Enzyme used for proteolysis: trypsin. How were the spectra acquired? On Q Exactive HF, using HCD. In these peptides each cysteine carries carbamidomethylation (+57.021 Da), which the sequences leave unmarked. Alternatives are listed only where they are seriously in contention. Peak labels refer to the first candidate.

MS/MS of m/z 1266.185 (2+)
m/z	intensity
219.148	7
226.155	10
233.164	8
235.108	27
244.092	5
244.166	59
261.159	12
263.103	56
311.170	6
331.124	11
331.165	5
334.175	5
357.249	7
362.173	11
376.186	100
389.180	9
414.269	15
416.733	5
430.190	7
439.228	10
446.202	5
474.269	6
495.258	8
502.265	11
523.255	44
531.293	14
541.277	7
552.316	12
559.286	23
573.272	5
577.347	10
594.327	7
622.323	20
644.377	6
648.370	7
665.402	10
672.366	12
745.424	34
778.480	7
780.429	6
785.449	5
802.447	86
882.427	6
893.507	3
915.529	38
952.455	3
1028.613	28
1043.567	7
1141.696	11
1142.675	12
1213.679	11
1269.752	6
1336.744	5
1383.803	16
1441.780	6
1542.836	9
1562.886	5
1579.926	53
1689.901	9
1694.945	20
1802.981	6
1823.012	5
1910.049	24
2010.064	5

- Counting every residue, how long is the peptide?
  23 residues in total.

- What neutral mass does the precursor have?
  Computed: 2530.355 Da. Method: (m/z − 1.00728) × 2.

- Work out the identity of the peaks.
  226.155,y2-H2O
233.164,internal FL-CO
235.108,a2
244.092,internal QD
244.166,y2
261.159,internal FL
263.103,b2
311.170,internal PVN
331.124,internal SQD
334.175,internal FVS
357.249,y3
376.186,b3
389.180,internal GPAY
414.269,y4
430.190,internal VSQD
439.228,internal PVNQ
495.258,a4
502.265,internal PAYGI
523.255,b4
552.316,internal PVNQL
594.327,a5
622.323,b5
648.370,y6
665.402,internal PVNQLL
745.424,y7
802.447,y8
915.529,y9
1028.613,y10
1141.696,y11
1269.752,y12
1383.803,y13
1562.886,y15-NH3
1579.926,y15
1694.945,y16
1823.012,y17
1910.049,y18

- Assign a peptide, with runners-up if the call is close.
  DFLFVSQDPVNQLLLGPAYGIPK 0.99